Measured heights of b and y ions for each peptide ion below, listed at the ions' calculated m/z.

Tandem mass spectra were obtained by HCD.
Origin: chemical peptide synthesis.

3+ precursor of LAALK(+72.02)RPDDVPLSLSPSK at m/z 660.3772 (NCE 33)
(147.1128 : 441) "y1"
(185.1284 : 884) "b2"
(234.1448 : 151) "y2"
(256.1656 : 373) "b3"
(331.1976 : 1000) "y3"
(414.7449 : 342) "y8(2+)"
(418.2296 : 453) "y4"
(526.7904 : 89) "b9(2+)"
(531.3137 : 106) "y5"
(618.3457 : 430) "y6"
(705.8830 : 118) "y13(2+)"
(731.4298 : 205) "y7"
(805.9410 : 238) "y14(2+)"
(828.4825 : 684) "y8"
(873.4935 : 496) "b16(2+)"
(898.0016 : 745) "y16(2+)"
(927.5510 : 100) "y9"
(933.5202 : 500) "y17(2+)"
(1042.5779 : 86) "y10"
(1052.5735 : 557) "b9"
(1151.6418 : 240) "b10"
(1254.6576 : 97) "y12"

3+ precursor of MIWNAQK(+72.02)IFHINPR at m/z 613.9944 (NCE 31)
(175.1190 : 627) "y1"
(245.1318 : 702) "b2"
(272.1717 : 1000) "y2"
(386.2146 : 642) "y3"
(448.7587 : 32) "y7(2+)"
(472.7366 : 41) "b7(2+)"
(499.2987 : 538) "y4"
(548.8167 : 109) "y8(2+)"
(612.8460 : 342) "y9(2+)"
(636.3576 : 560) "y5"
(648.3646 : 330) "y10(2+)"
(705.3860 : 367) "y11(2+)"
(783.4260 : 881) "y6"
(798.4257 : 215) "y12(2+)"
(833.4321 : 101) "b13(2+)"
(896.5101 : 400) "y7"
(1096.6262 : 233) "y8"
(1224.6848 : 40) "y9"
(1295.7219 : 56) "y10"
(1409.7648 : 94) "y11"

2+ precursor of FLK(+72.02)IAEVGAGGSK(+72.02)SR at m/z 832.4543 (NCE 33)
(175.1190 : 125) "y1"
(261.1598 : 114) "b2"
(262.1510 : 37) "y2"
(461.2758 : 952) "b3"
(574.3599 : 73) "b4"
(606.3206 : 81) "y5"
(645.3970 : 35) "b5"
(663.3420 : 244) "y6"
(734.3792 : 145) "y7"
(774.4396 : 29) "b6"
(791.4006 : 907) "y8"
(890.4690 : 517) "y9"
(1019.5116 : 433) "y10"
(1090.5487 : 1000) "y11"
(1203.6328 : 593) "y12"
(1403.7489 : 102) "y13"